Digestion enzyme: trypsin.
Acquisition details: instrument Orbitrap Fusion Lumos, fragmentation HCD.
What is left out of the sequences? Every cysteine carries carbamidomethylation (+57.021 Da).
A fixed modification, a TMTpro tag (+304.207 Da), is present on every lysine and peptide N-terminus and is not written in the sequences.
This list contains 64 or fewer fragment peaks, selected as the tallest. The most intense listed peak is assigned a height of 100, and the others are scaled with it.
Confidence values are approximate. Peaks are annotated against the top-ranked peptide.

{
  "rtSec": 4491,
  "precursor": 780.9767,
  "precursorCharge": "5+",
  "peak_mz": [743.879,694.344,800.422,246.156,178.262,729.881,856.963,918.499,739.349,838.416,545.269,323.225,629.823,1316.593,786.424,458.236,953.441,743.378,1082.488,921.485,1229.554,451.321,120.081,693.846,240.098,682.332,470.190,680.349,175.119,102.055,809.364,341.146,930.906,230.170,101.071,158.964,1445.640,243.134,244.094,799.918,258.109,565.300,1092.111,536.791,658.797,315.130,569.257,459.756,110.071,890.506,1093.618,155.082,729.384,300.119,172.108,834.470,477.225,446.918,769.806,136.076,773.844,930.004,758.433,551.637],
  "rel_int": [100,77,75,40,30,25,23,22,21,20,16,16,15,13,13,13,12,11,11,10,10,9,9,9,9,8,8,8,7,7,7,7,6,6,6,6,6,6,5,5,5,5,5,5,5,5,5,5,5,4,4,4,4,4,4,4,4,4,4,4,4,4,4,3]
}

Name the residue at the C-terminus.
Arginine, i.e. R.

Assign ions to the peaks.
{"175.119": "y1 +R", "246.156": "y2 +A", "458.236": "y4 +PD", "545.269": "y5 +S", "682.332": "y6 +H", "739.349": "y7 +G", "838.416": "y8 +V", "953.441": "y9 +D", "477.225": "y9²⁺", "1082.488": "y10 +E", "1229.554": "y11 +F", "1316.593": "y12 +S", "658.797": "y12²⁺", "1445.640": "y13 +E", "773.844": "y14²⁺ +T", "809.364": "y15²⁺ +A", "930.906": "y18²⁺ +GAD", "918.499": "b5", "459.756": "b5²⁺", "536.791": "b7²⁺ +PG", "565.300": "b8²⁺ +G", "629.823": "b9²⁺ +E", "694.344": "b10²⁺ +E", "743.879": "b11²⁺ +V", "800.422": "b12²⁺ +L", "856.963": "b13²⁺ +L", "921.485": "b14²⁺ +E", "890.506": "a5", "155.082": "int(PG)", "240.098": "int(EQ-H2O)", "243.134": "int(LE)", "244.094": "int(GGE)", "258.109": "int(EQ)", "300.119": "int(SPD)", "315.130": "int(AGAD)", "341.146": "int(PGGE)", "470.190": "int(PGGEE)", "569.257": "int(PGGEEV)", "101.071": "imm(Q)", "102.055": "imm(E)", "110.071": "imm(H)", "120.081": "imm(F)"}

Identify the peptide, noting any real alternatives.
FLSEHPGGEEVLLEQAGADATESFEDVGHSPDAR
Assignment confidence: confident
Close rivals: nothing close

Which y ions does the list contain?
y1, y2, y4, y5, y6, y7, y8, y9, y10, y11, y12, y13, y14, y15 and y18.

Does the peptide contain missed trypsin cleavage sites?
Count: 0.